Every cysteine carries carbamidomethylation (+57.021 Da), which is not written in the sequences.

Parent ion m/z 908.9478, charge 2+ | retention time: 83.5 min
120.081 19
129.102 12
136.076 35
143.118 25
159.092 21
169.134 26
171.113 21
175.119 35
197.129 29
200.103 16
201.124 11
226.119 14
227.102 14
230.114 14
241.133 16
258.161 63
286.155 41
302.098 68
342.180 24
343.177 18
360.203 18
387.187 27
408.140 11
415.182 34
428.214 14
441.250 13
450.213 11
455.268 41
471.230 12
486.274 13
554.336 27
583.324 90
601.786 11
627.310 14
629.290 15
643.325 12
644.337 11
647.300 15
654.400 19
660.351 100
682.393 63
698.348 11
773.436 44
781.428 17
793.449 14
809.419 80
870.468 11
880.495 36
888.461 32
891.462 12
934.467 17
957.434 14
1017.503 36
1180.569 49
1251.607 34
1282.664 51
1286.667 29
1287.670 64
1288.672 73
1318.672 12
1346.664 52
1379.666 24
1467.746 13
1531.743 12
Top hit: WVGQPTDVAVM[Oxidation]DLVDR
Match confidence: probable, 90%
Calculated monoisotopic mass: 1815.8825 Da
Precursor mass error: -0.8 ppm
Interpreted peaks:
mz,ion
175.119,y1
934.467,y8
1346.664,y12
1531.743,y14
286.155,b2
343.177,b3
471.230,b4
870.468,y8-CH4SO
1282.664,y12-CH4SO
1467.746,y14-CH4SO
1251.607,b12-CH4SO
258.161,a2
159.092,imm W

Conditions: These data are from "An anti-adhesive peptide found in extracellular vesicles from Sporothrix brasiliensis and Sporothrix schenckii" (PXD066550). In terms of species, the sample is from Sporothrix sp. EVs lyophilized, bead-lysed in 8 M urea, reduced (DTT), alkylated (iodoacetamide), trypsin-digested, stage-tip desalted; nanoLC C18 90-min gradient on Orbitrap Exploris 480, DDA with HCD. Proteolysis: trypsin. The fragmentation method was HCD, and the measurements were made on Orbitrap Exploris 480.